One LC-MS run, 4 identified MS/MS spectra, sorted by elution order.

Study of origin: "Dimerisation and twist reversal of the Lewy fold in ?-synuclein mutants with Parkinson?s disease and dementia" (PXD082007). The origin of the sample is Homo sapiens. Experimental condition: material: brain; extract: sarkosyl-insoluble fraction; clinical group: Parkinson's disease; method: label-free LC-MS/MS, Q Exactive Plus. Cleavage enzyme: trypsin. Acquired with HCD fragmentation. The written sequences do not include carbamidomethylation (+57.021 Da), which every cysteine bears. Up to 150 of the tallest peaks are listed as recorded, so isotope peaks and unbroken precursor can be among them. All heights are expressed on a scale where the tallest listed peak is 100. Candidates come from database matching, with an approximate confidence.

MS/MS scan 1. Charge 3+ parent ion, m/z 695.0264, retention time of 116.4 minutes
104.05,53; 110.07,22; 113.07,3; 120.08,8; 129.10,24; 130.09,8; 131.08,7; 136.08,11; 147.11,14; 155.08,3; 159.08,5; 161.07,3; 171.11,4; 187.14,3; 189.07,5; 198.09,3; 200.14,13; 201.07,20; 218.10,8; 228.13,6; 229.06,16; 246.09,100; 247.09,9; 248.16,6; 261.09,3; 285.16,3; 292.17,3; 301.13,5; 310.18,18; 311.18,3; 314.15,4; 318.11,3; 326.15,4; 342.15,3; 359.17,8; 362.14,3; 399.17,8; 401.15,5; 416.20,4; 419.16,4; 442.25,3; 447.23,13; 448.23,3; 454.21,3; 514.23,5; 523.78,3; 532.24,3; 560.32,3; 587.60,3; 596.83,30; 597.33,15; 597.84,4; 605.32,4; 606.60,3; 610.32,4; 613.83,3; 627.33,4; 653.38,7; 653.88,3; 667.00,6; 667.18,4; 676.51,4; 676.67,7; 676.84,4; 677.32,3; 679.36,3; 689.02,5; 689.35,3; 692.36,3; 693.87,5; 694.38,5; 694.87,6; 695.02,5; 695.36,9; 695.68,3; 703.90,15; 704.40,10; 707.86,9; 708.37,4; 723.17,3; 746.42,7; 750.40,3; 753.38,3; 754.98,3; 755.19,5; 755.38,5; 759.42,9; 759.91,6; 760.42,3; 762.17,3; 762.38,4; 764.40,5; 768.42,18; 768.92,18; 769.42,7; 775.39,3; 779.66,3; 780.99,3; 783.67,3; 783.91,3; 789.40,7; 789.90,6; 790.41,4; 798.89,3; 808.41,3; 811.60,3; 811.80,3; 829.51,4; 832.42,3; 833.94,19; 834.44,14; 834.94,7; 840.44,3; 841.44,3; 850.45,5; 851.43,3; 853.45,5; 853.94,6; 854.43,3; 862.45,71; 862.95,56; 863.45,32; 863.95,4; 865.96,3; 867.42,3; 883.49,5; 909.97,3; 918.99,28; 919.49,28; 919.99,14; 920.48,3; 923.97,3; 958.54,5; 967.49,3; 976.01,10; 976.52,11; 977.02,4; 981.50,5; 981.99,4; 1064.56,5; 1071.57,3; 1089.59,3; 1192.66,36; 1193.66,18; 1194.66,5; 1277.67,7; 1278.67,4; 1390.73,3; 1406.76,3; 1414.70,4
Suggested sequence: MNIGMETLPHERLLHYK isolated at M+1
ID confidence: 99%
Annotation: 104.05 immonium M, 110.07 immonium H, 129.10 y1-H2O, 130.09 y1-NH3, 136.08 immonium Y, 147.11 y1, 161.07 int(GM-CO), 171.11 int(IG), 189.07 int(GM), 200.14 int(NI-CO), 218.10 a2, 228.13 int(NI), 229.06 b2-NH3, 246.09 b2, 247.09 b2 isotope, 261.09 int(ME), 285.16 int(NIG), 292.17 y2-H2O, 301.13 int(HY), 310.18 y2, 311.18 y2 isotope, 318.11 int(GME), 342.15 b3-NH3, 359.17 b3, 362.14 int(MET), 399.17 b4-NH3, 416.20 b4, 419.16 int(GMET), 447.23 y3, 560.32 y4, 596.83 y9++, 597.33 y9++ isotope, 597.84 y9++ 2nd isotope, 653.38 y10++, 653.88 y10++ isotope, 703.90 y11++, 704.40 y11++ isotope, 759.42 y12-H2O++, 759.91 y12-H2O++ isotope, 760.42 y12-H2O++ 2nd isotope, 768.42 y12++, 768.92 y12++ isotope, 769.42 y12++ 2nd isotope, 833.94 y13++, 834.44 y13++ isotope, 834.94 y13++ 2nd isotope, 853.45 y14-H2O++, 853.94 y14-NH3++, 862.45 y14++, 862.95 y14++ isotope, 863.45 y14++ 2nd isotope, 863.95 y14++ 3rd isotope, 918.99 y15++, 919.49 y15++ isotope, 919.99 y15++ 2nd isotope, 958.54 y7, 967.49 y16-NH3++, 976.01 y16++, 976.52 y16++ isotope, 977.02 y16++ 2nd isotope, 1192.66 y9, 1193.66 y9 isotope, 1194.66 y9 2nd isotope

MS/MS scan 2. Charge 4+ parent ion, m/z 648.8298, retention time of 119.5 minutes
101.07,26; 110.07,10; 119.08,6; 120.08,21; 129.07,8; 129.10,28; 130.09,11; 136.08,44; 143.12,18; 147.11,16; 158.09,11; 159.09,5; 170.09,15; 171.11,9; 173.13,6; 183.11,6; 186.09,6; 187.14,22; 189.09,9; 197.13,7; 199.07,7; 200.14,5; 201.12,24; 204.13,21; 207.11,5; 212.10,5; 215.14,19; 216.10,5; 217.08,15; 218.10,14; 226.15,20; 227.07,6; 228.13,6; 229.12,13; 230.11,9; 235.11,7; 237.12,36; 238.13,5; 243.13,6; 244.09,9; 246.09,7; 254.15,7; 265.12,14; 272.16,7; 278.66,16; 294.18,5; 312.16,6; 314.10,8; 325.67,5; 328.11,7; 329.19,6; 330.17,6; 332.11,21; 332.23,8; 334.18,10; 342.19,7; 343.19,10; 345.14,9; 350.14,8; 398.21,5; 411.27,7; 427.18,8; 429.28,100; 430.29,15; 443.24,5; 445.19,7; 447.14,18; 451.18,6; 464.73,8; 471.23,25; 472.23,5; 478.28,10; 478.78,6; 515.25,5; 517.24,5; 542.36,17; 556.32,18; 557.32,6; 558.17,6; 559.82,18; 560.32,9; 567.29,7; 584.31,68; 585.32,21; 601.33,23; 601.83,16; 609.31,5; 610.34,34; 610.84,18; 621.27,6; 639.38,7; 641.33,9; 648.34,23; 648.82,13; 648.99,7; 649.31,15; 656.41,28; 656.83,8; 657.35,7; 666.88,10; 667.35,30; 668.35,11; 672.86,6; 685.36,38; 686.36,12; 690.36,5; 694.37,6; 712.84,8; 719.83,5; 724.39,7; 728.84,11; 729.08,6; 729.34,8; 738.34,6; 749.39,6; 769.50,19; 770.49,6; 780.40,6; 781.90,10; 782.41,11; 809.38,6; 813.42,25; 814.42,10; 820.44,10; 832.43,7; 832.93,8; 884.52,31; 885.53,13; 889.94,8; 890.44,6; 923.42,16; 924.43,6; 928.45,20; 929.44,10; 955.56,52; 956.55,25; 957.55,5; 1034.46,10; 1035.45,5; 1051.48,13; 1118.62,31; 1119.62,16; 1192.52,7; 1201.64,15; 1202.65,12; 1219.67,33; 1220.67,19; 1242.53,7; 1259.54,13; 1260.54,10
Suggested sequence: NAREITQDTN(deam)DITYADLNLPKGK isolated at M+1
ID confidence: 90%
Annotation: 101.07 immonium Q, 129.10 y1-H2O, 130.09 y1-NH3, 136.08 immonium Y, 147.11 y1, 158.09 a2, 186.09 b2, 187.14 int(IT-CO), 189.09 int(DT-CO), 197.13 int(IT-H2O), 199.07 int(DT-H2O), 200.14 int(LN-CO), 201.12 int(DI-CO), 204.13 y2, 207.11 int(YA-CO), 212.10 int(TQ-H2O), 215.14 int(IT), 216.10 int(QD-CO), 217.08 int(DT), 226.15 int(PK), 228.13 int(LN), 229.12 int(DI), 230.11 int(TQ), 235.11 int(YA), 237.12 int(TY-CO), 238.13 int(TY-CO) isotope, 243.13 int(EI), 244.09 int(QD), 265.12 int(TY), 312.16 int(DIT-H2O), 314.10 int(DTN(deam)-H2O), 330.17 int(DIT), 332.11 int(DTN(deam)), 332.23 y3, 334.18 b6-H2O++, 342.19 b3, 343.19 b6++, 345.14 int(TQD), 350.14 int(YAD), 398.21 b7-H2O++, 411.27 y4-H2O, 429.28 y4, 430.29 y4 isotope, 445.19 int(TN(deam)DI), 447.14 int(DTN(deam)D), 451.18 int(TYAD), 464.73 b8++, 471.23 b4, 472.23 b4 isotope, 478.28 y9++, 478.78 y9++ isotope, 515.25 b9++, 542.36 y5, 556.32 a5, 557.32 a5 isotope, 559.82 y10++, 560.32 y10++ isotope, 567.29 b5-NH3, 584.31 b5, 585.32 b5 isotope, 601.33 y11-H2O++, 601.83 y11-H2O++ isotope, 610.34 y11++, 610.84 y11++ isotope, 621.27 b11-H2O++, 639.38 y6-NH3, 656.41 y6, 666.88 y12++, 667.35 b6-H2O, 685.36 b6, 686.36 b6 isotope, 724.39 y13++, 769.50 y7, 770.49 y7 isotope, 781.90 y14++, 782.41 y14++ isotope, 813.42 b7, 814.42 b7 isotope, 832.43 y15++, 832.93 y15++ isotope, 884.52 y8, 885.53 y8 isotope, 889.94 y16++, 928.45 b8, 955.56 y9, 956.55 y9 isotope, 957.55 y9 2nd isotope, 1118.62 y10, 1119.62 y10 isotope, 1201.64 y11-H2O, 1202.65 y11-H2O isotope, 1219.67 y11, 1220.67 y11 isotope, 1242.53 b11-NH3, 1259.54 b11, 1260.54 b11 isotope

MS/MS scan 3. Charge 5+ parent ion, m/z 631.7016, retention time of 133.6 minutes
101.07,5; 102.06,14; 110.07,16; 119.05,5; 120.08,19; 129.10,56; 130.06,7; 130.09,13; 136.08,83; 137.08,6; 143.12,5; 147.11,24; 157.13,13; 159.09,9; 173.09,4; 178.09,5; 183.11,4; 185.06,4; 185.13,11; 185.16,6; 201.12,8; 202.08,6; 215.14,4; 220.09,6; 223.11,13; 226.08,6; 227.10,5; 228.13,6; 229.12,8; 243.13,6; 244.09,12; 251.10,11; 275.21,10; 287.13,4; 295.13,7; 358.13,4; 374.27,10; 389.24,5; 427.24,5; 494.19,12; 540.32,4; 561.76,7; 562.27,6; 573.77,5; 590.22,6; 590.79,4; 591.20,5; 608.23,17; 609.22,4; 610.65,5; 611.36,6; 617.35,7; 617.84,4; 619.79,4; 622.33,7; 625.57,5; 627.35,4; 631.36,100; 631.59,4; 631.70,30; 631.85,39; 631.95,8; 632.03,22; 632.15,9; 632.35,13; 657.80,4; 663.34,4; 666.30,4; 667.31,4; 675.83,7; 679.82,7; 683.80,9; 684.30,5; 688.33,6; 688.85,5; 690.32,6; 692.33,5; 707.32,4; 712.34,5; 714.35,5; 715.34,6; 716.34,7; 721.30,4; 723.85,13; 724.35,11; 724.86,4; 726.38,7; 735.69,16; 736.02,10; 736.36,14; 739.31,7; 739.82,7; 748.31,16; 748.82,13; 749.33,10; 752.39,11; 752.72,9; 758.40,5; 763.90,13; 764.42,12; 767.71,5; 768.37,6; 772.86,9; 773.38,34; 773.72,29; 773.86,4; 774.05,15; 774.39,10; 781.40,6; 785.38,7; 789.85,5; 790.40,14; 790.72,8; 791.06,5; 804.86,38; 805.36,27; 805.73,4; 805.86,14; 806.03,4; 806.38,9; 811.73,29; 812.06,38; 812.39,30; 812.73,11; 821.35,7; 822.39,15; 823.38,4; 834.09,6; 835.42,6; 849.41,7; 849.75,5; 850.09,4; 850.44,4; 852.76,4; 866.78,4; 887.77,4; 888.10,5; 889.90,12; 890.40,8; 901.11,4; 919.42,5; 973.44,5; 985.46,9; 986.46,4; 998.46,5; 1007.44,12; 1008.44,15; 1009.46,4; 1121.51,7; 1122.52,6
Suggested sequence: YSNENLDLARAQAVLEEDHYGM(ox)EDVKK isolated at M+1
ID confidence: 99%
Annotation: 101.07 immonium Q, 102.06 immonium E, 110.07 immonium H, 129.10 y1-H2O, 130.09 y1-NH3, 136.08 immonium Y, 137.08 immonium Y isotope, 147.11 y1, 157.13 int(LA-CO), 185.13 int(LA), 201.12 int(LD-CO), 202.08 int(SN), 215.14 int(LE-CO), 223.11 a2, 226.08 int(NE-H2O), 228.13 int(NL), 229.12 int(LD), 243.13 int(LE), 244.09 int(NE), 251.10 b2, 275.21 y2, 358.13 int(NEN), 374.27 y3, 427.24 int(ARAQ), 494.19 b4, 561.76 y9++, 562.27 y9++ isotope, 590.22 b5-H2O, 591.20 b5-NH3, 608.23 b5, 679.82 b12-NH3++, 683.80 y11++, 684.30 y11++ isotope, 688.33 b12++, 715.34 b13-NH3++, 721.30 b6, 723.85 b13++, 724.35 b13++ isotope, 724.86 b13++ 2nd isotope, 735.69 y19+++, 736.02 y19+++ isotope, 736.36 y19+++ 2nd isotope, 739.31 y12-H2O++, 739.82 y12-NH3++, 748.31 y12++, 748.82 y12++ isotope, 758.40 y7-CH4SO, 772.86 y13-CH4SO++, 773.38 b14++, 804.86 y13++, 805.36 y13++ isotope, 805.86 y13++ 2nd isotope, 811.73 y21+++, 812.06 y21+++ isotope, 812.39 y21+++ 2nd isotope, 812.73 y21+++ 3rd isotope, 822.39 y7, 849.41 y22+++, 849.75 y22+++ isotope, 850.09 y22+++ 2nd isotope, 889.90 y15++, 890.40 y15++ isotope, 985.46 y8, 986.46 y8 isotope

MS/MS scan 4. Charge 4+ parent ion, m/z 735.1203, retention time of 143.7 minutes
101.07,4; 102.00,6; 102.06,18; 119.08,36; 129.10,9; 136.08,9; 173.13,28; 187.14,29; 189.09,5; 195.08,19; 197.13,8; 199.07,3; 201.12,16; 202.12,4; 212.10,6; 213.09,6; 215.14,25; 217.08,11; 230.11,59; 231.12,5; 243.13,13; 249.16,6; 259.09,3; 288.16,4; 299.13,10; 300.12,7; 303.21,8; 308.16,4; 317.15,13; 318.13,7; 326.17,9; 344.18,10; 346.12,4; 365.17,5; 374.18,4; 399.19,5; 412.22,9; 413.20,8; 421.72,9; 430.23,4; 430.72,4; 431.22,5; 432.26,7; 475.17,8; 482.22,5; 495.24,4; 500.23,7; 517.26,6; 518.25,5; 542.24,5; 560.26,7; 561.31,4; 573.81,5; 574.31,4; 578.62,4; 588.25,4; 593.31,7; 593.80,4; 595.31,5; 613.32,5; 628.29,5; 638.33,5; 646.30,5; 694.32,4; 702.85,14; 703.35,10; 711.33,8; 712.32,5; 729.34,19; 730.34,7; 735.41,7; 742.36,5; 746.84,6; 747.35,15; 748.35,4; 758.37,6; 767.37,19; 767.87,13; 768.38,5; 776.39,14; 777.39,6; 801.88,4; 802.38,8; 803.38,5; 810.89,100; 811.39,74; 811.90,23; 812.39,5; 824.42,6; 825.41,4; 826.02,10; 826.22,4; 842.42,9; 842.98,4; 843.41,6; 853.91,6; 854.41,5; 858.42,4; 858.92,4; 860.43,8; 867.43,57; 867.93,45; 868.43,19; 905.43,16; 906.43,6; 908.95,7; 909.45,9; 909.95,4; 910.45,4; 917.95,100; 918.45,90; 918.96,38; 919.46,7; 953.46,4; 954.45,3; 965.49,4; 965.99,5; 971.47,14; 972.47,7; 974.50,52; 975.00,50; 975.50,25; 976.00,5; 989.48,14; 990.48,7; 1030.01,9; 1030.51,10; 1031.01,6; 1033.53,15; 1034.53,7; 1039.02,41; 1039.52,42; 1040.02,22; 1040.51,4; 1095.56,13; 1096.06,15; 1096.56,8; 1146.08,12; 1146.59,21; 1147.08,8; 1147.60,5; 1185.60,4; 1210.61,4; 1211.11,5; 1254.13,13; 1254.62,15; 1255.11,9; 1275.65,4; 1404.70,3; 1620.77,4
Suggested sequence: TQSLSETLEITISEEEIKESQEERK isolated at M+1
ID confidence: 99%
Annotation: 101.07 immonium Q, 102.06 immonium E, 129.10 y1-H2O, 173.13 int(SL-CO), 187.14 int(TL-CO), 189.09 int(SE-CO), 197.13 int(TL-H2O), 199.07 int(SE-H2O), 201.12 int(SL), 202.12 a2, 212.10 b2-H2O, 213.09 b2-NH3, 215.14 int(TL), 217.08 int(SE), 230.11 b2, 231.12 b2 isotope, 243.13 int(LE), 259.09 int(EE), 288.16 int(SLS), 299.13 b3-H2O, 300.12 b3-NH3, 303.21 y2, 317.15 b3, 318.13 int(SET), 326.17 int(ETL-H2O), 344.18 int(ETL), 346.12 int(SEE), 412.22 b4-H2O, 413.20 b4-NH3, 430.23 b4, 431.22 int(LSET), 432.26 y3, 475.17 int(SEEE), 500.23 b5-NH3, 517.26 b5, 573.81 y9++, 574.31 y9++ isotope, 578.62 y14+++, 628.29 b6-H2O, 638.33 y10++, 646.30 b6, 702.85 y11++, 703.35 y11++ isotope, 729.34 b7-H2O, 730.34 b7-H2O isotope, 747.35 b7, 748.35 b7 isotope, 767.37 y12++, 767.87 y12++ isotope, 768.38 y12++ 2nd isotope, 776.39 y6, 777.39 y6 isotope, 801.88 y13-H2O++, 802.38 y13-NH3++, 810.89 y13++, 811.39 y13++ isotope, 811.90 y13++ 2nd isotope, 812.39 y13++ 3rd isotope, 842.42 b8-H2O, 843.41 b8-NH3, 858.42 y14-H2O++, 858.92 y14-H2O++ isotope, 860.43 b8, 867.43 y14++, 867.93 y14++ isotope, 868.43 y14++ 2nd isotope, 905.43 y7, 906.43 y7 isotope, 908.95 y15-H2O++, 909.45 y15-NH3++, 909.95 y15-NH3++ isotope, 910.45 y15-NH3++ 2nd isotope, 917.95 y15++, 918.45 y15++ isotope, 918.96 y15++ 2nd isotope, 919.46 y15++ 3rd isotope, 965.49 y16-H2O++, 965.99 y16-H2O++ isotope, 971.47 b9-H2O, 972.47 b9-H2O isotope, 974.50 y16++, 975.00 y16++ isotope, 975.50 y16++ 2nd isotope, 976.00 y16++ 3rd isotope, 989.48 b9, 990.48 b9 isotope, 1030.01 y17-H2O++, 1030.51 y17-H2O++ isotope, 1031.01 y17-H2O++ 2nd isotope, 1033.53 y8, 1034.53 y8 isotope, 1039.02 y17++, 1039.52 y17++ isotope, 1040.02 y17++ 2nd isotope, 1040.51 y17++ 3rd isotope, 1095.56 y18++, 1096.06 y18++ isotope, 1096.56 y18++ 2nd isotope, 1146.08 y19++, 1146.59 y19++ isotope, 1185.60 b11-H2O, 1210.61 y20++, 1211.11 y20++ isotope, 1254.13 y21++, 1254.62 y21++ isotope, 1255.11 y21++ 2nd isotope, 1275.65 y10, 1404.70 y11, 1620.77 y13